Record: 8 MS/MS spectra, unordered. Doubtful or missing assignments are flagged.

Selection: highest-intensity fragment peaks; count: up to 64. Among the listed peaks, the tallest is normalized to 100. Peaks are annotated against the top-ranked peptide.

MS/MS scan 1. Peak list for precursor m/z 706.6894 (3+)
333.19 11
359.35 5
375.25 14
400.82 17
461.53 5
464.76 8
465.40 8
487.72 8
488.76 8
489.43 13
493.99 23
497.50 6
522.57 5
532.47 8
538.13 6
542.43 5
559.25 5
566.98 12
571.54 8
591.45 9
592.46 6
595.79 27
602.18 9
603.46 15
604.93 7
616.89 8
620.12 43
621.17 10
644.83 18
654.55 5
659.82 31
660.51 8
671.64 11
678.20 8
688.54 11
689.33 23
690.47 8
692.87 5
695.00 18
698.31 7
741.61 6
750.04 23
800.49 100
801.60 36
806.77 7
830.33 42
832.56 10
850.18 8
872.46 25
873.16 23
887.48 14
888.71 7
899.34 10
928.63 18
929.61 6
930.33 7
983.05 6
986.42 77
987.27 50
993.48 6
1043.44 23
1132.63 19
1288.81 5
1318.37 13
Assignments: 375.25 y3 +DIK, 800.49 y7, 400.82 y7++, 928.63 y8 +Q, 464.76 y8++, 1132.63 y10 +GF, 566.98 y10++, 1288.81 y12 +GV, 644.83 y12++, 850.18 y16++, 620.12 b6, 830.33 b8 +PI, 887.48 b9 +G, 493.99 b10++ +V, 1043.44 b11 +G, 595.79 b12++ +F, 659.82 b13++ +Q, 872.46 b17++, 602.18 b6-H2O, 689.33 a7, 750.04 y14++ or b15-H2O++, 986.42 b10 or b19++, 621.17 b6 M+1, 801.60 y7 M+1, 929.61 y8 M+1
Possible sequences:
#1 QSM(ox)GGE(me)PIGVGFQPTNIDIK (85%)

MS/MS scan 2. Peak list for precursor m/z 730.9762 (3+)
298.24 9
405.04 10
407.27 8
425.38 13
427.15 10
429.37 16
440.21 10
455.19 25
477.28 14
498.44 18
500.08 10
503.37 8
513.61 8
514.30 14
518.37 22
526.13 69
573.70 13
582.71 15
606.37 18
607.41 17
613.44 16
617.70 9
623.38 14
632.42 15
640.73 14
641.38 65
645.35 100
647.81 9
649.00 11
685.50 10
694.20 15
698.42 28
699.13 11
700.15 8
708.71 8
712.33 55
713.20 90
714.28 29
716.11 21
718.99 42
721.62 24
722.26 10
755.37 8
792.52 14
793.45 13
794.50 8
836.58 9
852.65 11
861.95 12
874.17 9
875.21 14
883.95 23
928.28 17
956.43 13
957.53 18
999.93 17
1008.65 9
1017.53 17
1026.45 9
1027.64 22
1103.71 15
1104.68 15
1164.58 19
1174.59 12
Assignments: 425.38 y3 +SYR, 526.13 y4 +T, 755.37 y6 +DN, 1017.53 y8 +DM(ox), 1164.58 y9 +F, 632.42 y10++ +V, 694.20 b7, 429.37 b8++ +Y, 1027.64 b10 +AV, 514.30 b10++, 1174.59 b11 +F, 645.35 b12++ +D, 718.99 b13++ +M(ox), 883.95 b16++ +DNT, 407.27 y3-H2O, 623.38 y5-NH3 or y10-H2O++
Possible sequences:
#1 AN(deam)AHQGNYAVFDM(ox)DNTSYR (35%)
#2 ANAHQGN(deam)YAVFDM(ox)DNTSYR (30%)
#3 ANAHQ(deam)GNYAVFDM(ox)DNTSYR (30%)
Same sequence; the site is what is uncertain.

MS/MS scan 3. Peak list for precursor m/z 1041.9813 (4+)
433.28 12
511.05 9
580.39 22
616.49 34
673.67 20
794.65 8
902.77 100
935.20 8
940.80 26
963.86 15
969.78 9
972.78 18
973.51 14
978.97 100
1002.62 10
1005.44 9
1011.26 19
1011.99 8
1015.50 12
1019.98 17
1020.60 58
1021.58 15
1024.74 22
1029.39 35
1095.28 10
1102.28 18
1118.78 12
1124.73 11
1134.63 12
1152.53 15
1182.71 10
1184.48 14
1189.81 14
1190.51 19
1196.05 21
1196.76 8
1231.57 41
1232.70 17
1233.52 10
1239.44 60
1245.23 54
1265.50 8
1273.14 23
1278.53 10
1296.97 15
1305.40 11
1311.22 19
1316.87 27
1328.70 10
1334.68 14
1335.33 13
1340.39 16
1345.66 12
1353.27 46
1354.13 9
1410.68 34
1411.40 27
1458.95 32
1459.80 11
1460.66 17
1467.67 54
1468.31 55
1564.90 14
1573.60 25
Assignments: 433.28 y4, 580.39 y5 +F, 794.65 y7 +TL, 1020.60 y9 +PE, 511.05 y9++, 1134.63 y10 +N, 616.49 y11++ +P, 1345.66 y12 +N, 673.67 y12++, 1460.66 y13 +D, 1015.50 b11, 1102.28 b21++, 1239.44 b23++ +C(cam)D, 1296.97 b24++ +N, 1353.27 b25++ +I, 902.77 b25+++, 1410.68 b26++ +D, 1467.67 b27++ +N, 978.97 b27+++, 1124.73 b31+++, 1196.05 b33+++ +TL, 1245.23 b34+++ +F, 1316.87 b36+++ +TN, 1328.70 y12-NH3, 1002.62 b19++ or y9-H2O, 1231.57 y11 or y21++, 1458.95 b15 or b27-H2O++, 1573.60 b29++ or y14, 1021.58 y9 M+1
Possible sequences:
#1 KPVGGLFTGTGAEQDAC(pam)YHQAC(cam)DNIDNPNPETLFTNAK (35%)

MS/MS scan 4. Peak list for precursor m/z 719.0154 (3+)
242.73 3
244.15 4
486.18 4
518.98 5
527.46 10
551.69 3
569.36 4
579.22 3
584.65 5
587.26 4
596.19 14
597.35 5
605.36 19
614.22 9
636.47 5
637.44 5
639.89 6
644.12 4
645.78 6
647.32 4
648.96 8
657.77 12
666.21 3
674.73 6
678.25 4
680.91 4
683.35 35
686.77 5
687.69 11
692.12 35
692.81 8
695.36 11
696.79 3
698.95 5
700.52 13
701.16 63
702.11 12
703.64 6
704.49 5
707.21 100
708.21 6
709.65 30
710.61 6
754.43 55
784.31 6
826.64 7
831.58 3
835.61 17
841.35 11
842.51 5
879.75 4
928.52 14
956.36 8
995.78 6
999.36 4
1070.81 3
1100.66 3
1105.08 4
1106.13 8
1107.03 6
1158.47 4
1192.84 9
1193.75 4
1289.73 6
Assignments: 754.43 y6, 928.52 y8 +SS, 1100.66 y10 +TA, 835.61 y16++, 244.15 b2 +(fo)-SQ, 486.18 b4 +NQ, 784.31 b7 +AQV, 614.22 b12++, 701.16 b14++ +SS, 605.36 b12-H2O++, 648.96 b13-H2O++ or y12-H2O++, 657.77 b13++ or y12++, 692.81 b14-H2O++ or b14-NH3++, 841.35 b8 or y7
Possible sequences:
#1 (fo)-SQNQAQVGTLTASSPPYSYK (35%)

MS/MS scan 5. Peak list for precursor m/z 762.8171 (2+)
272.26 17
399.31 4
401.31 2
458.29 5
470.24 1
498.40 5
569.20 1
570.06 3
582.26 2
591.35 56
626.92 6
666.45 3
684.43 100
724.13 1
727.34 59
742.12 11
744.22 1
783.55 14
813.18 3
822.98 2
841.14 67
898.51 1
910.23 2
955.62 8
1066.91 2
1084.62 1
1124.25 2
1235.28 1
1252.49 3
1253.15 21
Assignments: 272.26 y2 +PR, 401.31 y3 +E, 458.29 y4 +G, 684.43 y6 +PE, 783.55 y7 +V, 955.62 y9 +GD, 591.35 y11++ +PE, 1252.49 y12 +A, 570.06 b5, 742.12 b7 +GD, 841.14 b8 +V, 1124.25 b11 +PEG, 1253.15 b12 +E, 724.13 b7-H2O, 813.18 a8
Possible sequences:
#1 C(pyrocam)EAPEGDVPEGEPR (75%)

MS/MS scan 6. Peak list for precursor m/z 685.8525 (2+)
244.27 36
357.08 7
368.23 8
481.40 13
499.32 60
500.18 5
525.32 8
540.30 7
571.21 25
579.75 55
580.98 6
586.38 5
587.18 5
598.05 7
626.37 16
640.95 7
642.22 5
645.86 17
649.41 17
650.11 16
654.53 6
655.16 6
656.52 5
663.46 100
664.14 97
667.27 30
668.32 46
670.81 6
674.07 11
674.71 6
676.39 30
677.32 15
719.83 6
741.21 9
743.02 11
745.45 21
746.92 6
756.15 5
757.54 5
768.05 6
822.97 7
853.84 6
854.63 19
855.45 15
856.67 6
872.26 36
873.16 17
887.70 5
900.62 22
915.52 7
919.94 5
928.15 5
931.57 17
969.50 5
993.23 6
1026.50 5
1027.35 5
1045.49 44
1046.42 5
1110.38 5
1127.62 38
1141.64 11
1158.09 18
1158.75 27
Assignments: 244.27 y2 +PK, 499.32 y5 +PGT, 745.45 y7 +N(deam)M, 931.57 y9 +GE, 1045.49 y10 +N, 1158.75 y11 +I, 579.75 y11++, 626.37 b6, 969.50 b9 +N(deam)MP, 1026.50 b10 +G, 1127.62 b11 +T, 481.40 y5-H2O, 1141.64 y11-NH3, 676.39 precursor-H2O++, 500.18 y5 M+1, 1046.42 y10 M+1
Possible sequences:
#1 VIINGEN(deam)MPGTPK (98%)

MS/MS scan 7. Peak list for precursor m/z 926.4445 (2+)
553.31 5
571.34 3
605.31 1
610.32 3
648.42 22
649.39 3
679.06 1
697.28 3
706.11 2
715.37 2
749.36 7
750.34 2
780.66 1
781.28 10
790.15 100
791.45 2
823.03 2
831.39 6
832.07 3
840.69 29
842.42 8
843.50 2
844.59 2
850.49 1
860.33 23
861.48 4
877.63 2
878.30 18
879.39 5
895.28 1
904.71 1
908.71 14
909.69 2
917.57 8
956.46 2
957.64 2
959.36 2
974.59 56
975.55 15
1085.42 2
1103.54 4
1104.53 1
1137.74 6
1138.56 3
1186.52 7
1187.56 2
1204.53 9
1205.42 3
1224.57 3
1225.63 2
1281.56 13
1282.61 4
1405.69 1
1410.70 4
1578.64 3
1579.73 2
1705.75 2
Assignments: 648.42 y5, 749.36 y6 +T, 877.63 y7 +Q, 974.59 y8 +P, 1137.74 y9 +Y, 1224.57 y10 +S, 1281.56 y11 +G, 1410.70 y12 +E, 1578.64 y14 +PA, 790.15 y14++, 840.69 y15++ +T, 571.34 b6, 715.37 b8 +GS, 878.30 b9 +Y, 1103.54 b11 +PQ, 1204.53 b12 +T, 1705.75 b16, 956.46 y8-H2O, 831.39 y15-H2O++, 553.31 b6-H2O, 610.32 b7-H2O, 697.28 b8-H2O, 1186.52 b12-H2O, 860.33 b9-H2O or y7-NH3, 917.57 precursor-H2O++, 649.39 y5 M+1, 750.34 y6 M+1, 879.39 b9 M+1, 957.64 y8-H2O M+1, 1104.53 b11 M+1, 1138.56 y9 M+1, 1205.42 b12 M+1, 1225.63 y10 M+1, 1282.61 y11 M+1, 1579.73 y14 M+1
Possible sequences:
#1 TATPAEGSYPQTP(ox)M(ox)QLK (70%)

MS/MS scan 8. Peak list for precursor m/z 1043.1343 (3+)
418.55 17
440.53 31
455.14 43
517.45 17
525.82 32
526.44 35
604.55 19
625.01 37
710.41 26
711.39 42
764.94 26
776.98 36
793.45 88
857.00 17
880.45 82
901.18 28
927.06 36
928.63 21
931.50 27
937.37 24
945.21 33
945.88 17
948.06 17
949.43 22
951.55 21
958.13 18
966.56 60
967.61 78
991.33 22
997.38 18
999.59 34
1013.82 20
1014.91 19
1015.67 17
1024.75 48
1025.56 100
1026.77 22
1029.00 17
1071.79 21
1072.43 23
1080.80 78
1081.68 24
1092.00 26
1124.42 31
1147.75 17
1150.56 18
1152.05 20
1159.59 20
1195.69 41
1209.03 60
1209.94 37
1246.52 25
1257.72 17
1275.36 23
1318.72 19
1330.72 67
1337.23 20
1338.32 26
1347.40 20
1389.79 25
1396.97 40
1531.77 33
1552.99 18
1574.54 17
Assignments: 793.45 y6, 880.45 y7 +S, 967.61 y8 +S, 1195.69 y10 +DI, 1552.99 y13 +PEM, 776.98 y13++, 927.06 y16++ +NEG, 991.33 y17++ +Q, 1092.00 y19++ +TT, 1209.03 y21++ +SF, 1330.72 y23++ +GW, 711.39 b7, 1147.75 b11, 1389.79 b13 +QN, 1024.75 b19++, 1124.42 b21++ +IS, 1396.97 b26++, 949.43 y8-H2O, 1257.72 b12-H2O, 958.13 b18-H2O++, 1080.80 y9 or b20++
Possible sequences:
#1 APN(deam)AIGWSFTTQNEGPEMDISSPDFVC(cam)R (45%)
#2 APNAIGWSFTTQNEGPEMDISSPDFVC(cam)R isolated at M+1 (35%)

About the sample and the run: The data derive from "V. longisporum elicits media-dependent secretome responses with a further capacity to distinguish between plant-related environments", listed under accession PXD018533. Organism of origin: Verticillium longisporum. Sample conditions: strain: Vl43; material: culture supernatant (exoproteome); medium: simulated xylem medium; time: 4 days in test medium after 4 days pre-culture. Proteolysis: trypsin. MS2 spectra: CID, acquired on LTQ Orbitrap Velos. Fragment m/z values are accurate only to about 0.5.